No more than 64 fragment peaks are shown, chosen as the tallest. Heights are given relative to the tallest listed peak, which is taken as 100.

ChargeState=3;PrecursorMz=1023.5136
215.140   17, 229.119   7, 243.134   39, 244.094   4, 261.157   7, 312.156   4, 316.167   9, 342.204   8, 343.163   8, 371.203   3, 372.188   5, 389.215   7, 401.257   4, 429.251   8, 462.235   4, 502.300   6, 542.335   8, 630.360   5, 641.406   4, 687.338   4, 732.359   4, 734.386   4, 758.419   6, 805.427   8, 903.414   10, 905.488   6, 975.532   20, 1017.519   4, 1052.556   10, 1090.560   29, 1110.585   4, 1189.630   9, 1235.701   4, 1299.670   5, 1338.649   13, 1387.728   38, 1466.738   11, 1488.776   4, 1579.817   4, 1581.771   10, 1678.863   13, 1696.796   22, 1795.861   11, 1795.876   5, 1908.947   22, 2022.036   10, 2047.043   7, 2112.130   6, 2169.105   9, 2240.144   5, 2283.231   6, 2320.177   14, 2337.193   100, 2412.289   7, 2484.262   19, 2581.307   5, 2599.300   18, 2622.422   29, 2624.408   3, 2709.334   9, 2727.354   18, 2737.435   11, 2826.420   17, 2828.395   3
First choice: IEVENFPAFILVDDKGNDFFQQIQNK, confident
Modifications: none
Molecular formula: C141H210N34O43
Theoretical neutral mass: 3067.5291 Da
Explained intensity: 64%
Bond coverage: 20 of 25
Residues the ladder does not order: I1-E2, E4-N5, G16-D18, N25-K26
Assignments:
a2: 215.140
internal EV: 229.119
b2: 243.134
internal EN: 244.094
y2: 261.157
internal FPA: 316.167
b3: 342.204
internal VEN: 343.163
y6-NH3 2+: 371.203
y3-NH3: 372.188
y3: 389.215
internal PAFI: 429.251
y4: 502.300
internal PAFIL: 542.335
y5: 630.360
internal PAFILV: 641.406
b6: 732.359
y6: 758.419
y7: 905.488
parent-H2O 3+: 1017.519
y8: 1052.556
y11: 1338.649
y12: 1466.738
y13: 1581.771
y14: 1696.796
y15: 1795.861
y16: 1908.947
y17: 2022.036
y18: 2169.105
y19: 2240.144
y20-NH3: 2320.177
y20: 2337.193
y21: 2484.262
y23-H2O: 2709.334
y23: 2727.354
y24: 2826.420

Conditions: The sample comes from Enterobacter cloacae. Conditions of this sample: strain: ATCC 23355; material: cell lysate; extract: streptavidin enrichment of click-labelled proteins. Enzymatic digestion was performed using trypsin. Analysis was carried out on Q Exactive Plus. Fragments with a clear isotope pattern were recalculated as singly charged ions.